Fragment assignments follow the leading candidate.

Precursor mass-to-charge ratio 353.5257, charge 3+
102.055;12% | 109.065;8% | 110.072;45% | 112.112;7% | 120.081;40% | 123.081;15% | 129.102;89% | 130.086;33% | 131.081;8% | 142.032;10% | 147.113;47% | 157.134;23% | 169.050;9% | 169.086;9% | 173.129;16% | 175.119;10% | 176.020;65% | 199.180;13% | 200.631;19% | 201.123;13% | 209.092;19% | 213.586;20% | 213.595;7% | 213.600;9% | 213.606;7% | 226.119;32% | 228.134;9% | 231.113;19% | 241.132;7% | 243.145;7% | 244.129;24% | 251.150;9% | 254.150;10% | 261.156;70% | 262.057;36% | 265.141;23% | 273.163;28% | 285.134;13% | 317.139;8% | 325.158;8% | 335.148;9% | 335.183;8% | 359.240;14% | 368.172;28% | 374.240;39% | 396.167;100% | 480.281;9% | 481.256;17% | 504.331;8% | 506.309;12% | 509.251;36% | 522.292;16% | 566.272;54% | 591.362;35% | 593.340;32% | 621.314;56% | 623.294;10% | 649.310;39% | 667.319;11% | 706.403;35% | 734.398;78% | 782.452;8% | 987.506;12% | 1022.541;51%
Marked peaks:
147.113	y1 +K
261.156	y2 +N
131.081	y2 2+
374.240	y3 +L
782.452	y7
129.102	y1-H2O
130.086	y1-NH3
243.145	y2-H2O
244.129	y2-NH3
396.167	b3-H2O
509.251	b4-H2O
566.272	b5-H2O
667.319	b6-H2O
102.055	a1
110.072	immonium H
120.081	immonium F
Ranked matches:
#1 EFHLGTLNK | 98%
Modifications: none
Elemental formula: C48H75N13O14
Precursor mass error: -0.4 ppm
Intensity explained: 40%
Cleavages seen: 4 of 8
Order taken from the database: E1-F2, H3-T6

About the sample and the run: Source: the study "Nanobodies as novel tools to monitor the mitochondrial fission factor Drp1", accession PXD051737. Sample species: Homo sapiens. Sample details: strain: U2OS; material: cell lysate pull-down (bound fraction); extract: nanotrap immunoprecipitation. Digestion of the proteins employed trypsin. Mass spectrometer: Q Exactive HF. Charge deconvolution was applied to those fragments whose charge was readable.